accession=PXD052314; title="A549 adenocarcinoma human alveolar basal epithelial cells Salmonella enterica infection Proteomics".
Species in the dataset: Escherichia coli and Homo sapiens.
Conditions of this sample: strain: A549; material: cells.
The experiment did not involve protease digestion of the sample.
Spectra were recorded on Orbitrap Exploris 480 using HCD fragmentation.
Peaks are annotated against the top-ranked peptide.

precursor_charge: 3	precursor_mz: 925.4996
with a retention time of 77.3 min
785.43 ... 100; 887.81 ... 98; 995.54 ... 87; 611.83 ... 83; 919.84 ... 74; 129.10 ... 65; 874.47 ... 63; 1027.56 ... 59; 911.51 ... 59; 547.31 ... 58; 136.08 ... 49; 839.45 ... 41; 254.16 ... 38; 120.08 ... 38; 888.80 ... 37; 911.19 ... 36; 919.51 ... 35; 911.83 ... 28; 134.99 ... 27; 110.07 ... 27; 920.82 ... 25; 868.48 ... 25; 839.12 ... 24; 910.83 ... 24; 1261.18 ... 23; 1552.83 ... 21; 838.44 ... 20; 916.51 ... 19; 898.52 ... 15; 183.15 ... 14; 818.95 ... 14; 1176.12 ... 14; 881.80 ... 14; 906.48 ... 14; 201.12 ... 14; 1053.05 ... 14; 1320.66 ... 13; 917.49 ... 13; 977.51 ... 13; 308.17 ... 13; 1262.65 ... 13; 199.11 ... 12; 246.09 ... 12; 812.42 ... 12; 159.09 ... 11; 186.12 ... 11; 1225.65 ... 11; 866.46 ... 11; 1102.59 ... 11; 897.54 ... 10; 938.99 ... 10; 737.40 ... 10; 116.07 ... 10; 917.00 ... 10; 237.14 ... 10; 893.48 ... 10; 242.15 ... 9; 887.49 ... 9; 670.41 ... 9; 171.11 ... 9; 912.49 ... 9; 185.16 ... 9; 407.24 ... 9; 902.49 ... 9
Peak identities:
mz,ion
120.08,immonium F
136.08,immonium Y
171.11,int. AV
199.11,int. PT
201.12,int. TV
237.14,b2-NH3
242.15,y2-H2O
254.16,b2
308.17,b3-NH3
407.24,b4-NH3
547.31,y9(2+)
611.83,y10(2+)
670.41,b6
737.40,y6
785.43,b7
838.44,y7
874.47,y15(2+)
898.52,b8
938.99,y16(2+)
977.51,y8-NH3
995.54,y17(2+)
1027.56,b9
1053.05,y18(2+)
1102.59,y19(2+)
1176.12,y20(2+)
1225.65,b11
1261.18,y22(2+)
1320.66,y11-NH3
1552.83,b14
First choice: PRAVFVDLEPTVIDEVRTGTYRQL (0.99)
Chemical formula: C124H200N34O38; Precursor error: +0.2 ppm; Stretches of unproven order: P1-R2, A3-V4, P10-T11, V12-D14, V16-R17, G19-L24